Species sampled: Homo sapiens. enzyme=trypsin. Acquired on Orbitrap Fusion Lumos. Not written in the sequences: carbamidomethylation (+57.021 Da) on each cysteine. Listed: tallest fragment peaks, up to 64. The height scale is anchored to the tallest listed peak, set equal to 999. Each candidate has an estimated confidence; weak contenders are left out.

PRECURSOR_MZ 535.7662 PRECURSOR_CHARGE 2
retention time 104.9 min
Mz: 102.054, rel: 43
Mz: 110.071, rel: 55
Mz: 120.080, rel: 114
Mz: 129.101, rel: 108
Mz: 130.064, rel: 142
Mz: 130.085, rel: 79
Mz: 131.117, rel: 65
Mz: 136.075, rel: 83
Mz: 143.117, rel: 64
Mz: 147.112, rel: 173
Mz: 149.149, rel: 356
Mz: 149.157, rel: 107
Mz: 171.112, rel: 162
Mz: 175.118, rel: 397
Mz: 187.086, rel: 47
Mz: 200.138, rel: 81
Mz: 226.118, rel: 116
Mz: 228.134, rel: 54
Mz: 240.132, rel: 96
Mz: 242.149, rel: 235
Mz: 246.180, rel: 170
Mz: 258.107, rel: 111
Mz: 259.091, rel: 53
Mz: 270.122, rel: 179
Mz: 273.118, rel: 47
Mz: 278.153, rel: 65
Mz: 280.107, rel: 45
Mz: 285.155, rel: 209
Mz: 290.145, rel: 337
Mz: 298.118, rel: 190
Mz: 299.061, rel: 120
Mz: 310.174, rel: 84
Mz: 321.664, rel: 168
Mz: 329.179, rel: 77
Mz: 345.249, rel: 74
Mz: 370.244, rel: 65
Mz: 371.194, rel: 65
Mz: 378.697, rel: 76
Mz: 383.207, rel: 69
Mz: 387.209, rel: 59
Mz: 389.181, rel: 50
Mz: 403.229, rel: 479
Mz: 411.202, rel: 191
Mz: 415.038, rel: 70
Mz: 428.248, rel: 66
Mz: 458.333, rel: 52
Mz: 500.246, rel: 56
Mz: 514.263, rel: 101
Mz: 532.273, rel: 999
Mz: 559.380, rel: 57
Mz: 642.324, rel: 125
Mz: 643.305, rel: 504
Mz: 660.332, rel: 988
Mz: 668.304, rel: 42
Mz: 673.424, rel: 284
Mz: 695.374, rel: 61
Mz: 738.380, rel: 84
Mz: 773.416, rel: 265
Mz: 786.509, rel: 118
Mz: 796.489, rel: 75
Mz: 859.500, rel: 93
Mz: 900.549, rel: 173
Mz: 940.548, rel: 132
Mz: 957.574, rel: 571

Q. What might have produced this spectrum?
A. [Gln->pyro-Glu]-QWLQEIDR [secure, 99%]

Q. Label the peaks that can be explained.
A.
y1: 175.118
y2: 290.145
y3: 403.229
y4: 532.273
y5: 660.332
y6: 773.416
y6^2: 387.209
b2: 298.118
b3: 411.202
b5: 668.304
y2-17: 273.118
y4-18: 514.263
y5-18: 642.324
y5-17: 643.305
y5-18^2: 321.664
y6-17^2: 378.697
b2-18: 280.107
a2: 270.122
a3: 383.207
int(LQ): 242.149
int(QE): 258.107
int(LQE): 371.194
immonium E: 102.054

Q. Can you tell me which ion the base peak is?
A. The ion observed at m/z 532.273 is y4. It represents the last 4 residues (EIDR), charge 1+.

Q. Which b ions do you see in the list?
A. b2, b3 and b5.

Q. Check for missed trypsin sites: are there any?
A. It has none.

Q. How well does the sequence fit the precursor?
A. The theoretical m/z is 535.7669, which gives an error of -1.3 ppm.